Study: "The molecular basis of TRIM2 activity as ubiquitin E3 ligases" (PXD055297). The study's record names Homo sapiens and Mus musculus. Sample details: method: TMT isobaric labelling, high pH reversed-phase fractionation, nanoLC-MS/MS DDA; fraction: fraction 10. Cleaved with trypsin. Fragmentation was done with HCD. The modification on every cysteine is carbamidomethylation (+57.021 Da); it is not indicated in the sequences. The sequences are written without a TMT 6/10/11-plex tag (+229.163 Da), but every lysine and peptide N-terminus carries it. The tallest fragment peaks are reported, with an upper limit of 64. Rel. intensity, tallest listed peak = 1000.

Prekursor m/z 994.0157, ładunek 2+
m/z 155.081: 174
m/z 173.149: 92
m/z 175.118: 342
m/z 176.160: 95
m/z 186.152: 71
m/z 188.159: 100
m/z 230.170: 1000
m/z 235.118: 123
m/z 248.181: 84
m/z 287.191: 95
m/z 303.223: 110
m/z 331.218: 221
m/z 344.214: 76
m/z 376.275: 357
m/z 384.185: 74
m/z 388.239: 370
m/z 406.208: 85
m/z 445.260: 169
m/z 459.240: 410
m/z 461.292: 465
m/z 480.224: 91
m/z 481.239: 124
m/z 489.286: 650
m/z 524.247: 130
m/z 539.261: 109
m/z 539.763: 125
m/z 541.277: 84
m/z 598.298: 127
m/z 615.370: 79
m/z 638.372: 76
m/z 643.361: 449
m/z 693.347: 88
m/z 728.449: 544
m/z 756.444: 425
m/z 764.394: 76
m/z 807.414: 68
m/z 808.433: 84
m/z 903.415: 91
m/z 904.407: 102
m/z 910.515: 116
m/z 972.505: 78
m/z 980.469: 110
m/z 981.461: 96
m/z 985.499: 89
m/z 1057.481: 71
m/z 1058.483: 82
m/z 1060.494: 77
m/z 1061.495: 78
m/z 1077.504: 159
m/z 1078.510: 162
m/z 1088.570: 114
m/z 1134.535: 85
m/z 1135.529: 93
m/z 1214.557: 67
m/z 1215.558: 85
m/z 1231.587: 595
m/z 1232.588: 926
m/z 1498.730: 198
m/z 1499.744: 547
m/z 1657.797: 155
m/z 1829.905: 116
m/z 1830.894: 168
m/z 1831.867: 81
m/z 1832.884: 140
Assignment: TGTPGLPGPPGPMGPPGDR, firm, 99%
Calculated monoisotopic mass: 1986.0196 Da
Precursor error: -1.4 ppm
Measured neutral mass: 1986.017 Da
Residues whose order the peaks leave open: P4-G5, P10-M13, P15-D18
Annotated peaks: y1 = 175.12, cleaved tag = 230.17, a1 = 303.22, b1 = 331.22, b2 = 388.24, PGPPG internal = 406.21, a3 = 461.29, PPGPM internal = 480.22, b3 = 489.29, y5-17 = 524.25, y11^2+ = 539.26, y11^2+ iso1 = 539.76, y5 = 541.28, y6 = 598.30, a5 = 615.37, b5 = 643.36, a6 = 728.45, b6 = 756.44, b8 = 910.52, y10 = 980.47, p-17^2+ = 985.50, y11-17 = 1060.49, y11-17 iso1 = 1061.50, y11 = 1077.50, y11 iso1 = 1078.51, y12 = 1134.54, y12 iso1 = 1135.53, y13-17 = 1214.56, y13-17 iso1 = 1215.56, y13 = 1231.59, y16 = 1498.73